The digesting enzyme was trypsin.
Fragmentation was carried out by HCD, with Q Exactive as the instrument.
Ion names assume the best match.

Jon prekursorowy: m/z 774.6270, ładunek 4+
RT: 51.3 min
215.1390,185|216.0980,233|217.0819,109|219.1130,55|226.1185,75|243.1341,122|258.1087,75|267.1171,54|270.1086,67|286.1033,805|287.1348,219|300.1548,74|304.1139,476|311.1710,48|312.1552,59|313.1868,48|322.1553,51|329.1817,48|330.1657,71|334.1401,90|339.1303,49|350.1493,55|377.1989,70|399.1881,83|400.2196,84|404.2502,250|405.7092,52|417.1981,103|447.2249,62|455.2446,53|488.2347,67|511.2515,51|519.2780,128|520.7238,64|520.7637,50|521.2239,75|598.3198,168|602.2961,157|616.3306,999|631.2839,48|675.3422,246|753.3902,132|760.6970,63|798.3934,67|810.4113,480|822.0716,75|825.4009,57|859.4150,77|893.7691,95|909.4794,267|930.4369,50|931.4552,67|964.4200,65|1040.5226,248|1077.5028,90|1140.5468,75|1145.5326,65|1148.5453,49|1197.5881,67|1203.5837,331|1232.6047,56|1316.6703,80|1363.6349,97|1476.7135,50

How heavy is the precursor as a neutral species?
M = (m/z − 1.00728) × 4 = 3094.479 Da.

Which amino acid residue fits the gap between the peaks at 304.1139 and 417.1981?
The interval measures 113.0842 and matches leucine or isoleucine (L/I), residue mass 113.0841.

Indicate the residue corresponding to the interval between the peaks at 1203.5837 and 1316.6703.
That is a gap of 113.0866, so it matches leucine or isoleucine (L/I) (residue mass 113.0841).

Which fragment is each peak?
404.2502	y4
519.2780	y5
616.3306	y6
753.3902	y7
377.1989	y7++
810.4113	y8
405.7092	y8++
909.4794	y9
455.2446	y9++
1040.5226	y10
520.7637	y10++
1203.5837	y11
602.2961	y11++
1316.6703	y12
825.4009	y15++
1140.5468	y20++
760.6970	y20+++
798.3934	y21+++
1232.6047	y22++
822.0716	y22+++
893.7691	y24+++
931.4552	y25+++
304.1139	b3
417.1981	b4
598.3198	y6-H2O
300.1548	y6-NH3++
286.1033	b3-H2O
399.1881	b4-H2O
215.1390	EL-CO internal
216.0980	SQ internal
217.0819	SE internal
219.1130	AF internal
243.1341	EL internal
270.1086	PN(deam)G internal
287.1348	SQA internal
311.1710	LSQ-H2O internal
312.1552	SEL-H2O internal
313.1868	QAL internal
329.1817	LSQ internal
330.1657	SEL internal
334.1401	DAF internal
350.1493	HPN(deam) internal
400.2196	LSQA internal
447.2249	IDAF internal

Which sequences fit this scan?
  SSELSQALC(cam)DNKIDAFIYMVGHPN(deam)GSIK	confident, 99%

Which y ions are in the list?
y4, y5, y6, y7, y8, y9, y10, y11, y12, y15, y20, y21, y22, y24 and y25.

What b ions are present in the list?
b3 and b4.

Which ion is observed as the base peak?
The ion at m/z 616.3306 is y6, corresponding to the last 6 residues (PNGSIK), charge 1+.

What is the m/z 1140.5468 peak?
m/z 1140.5468 is due to y20++, that is, the last 20 residues (CDNKIDAFIYMVGHPNGSIK), charge 2+.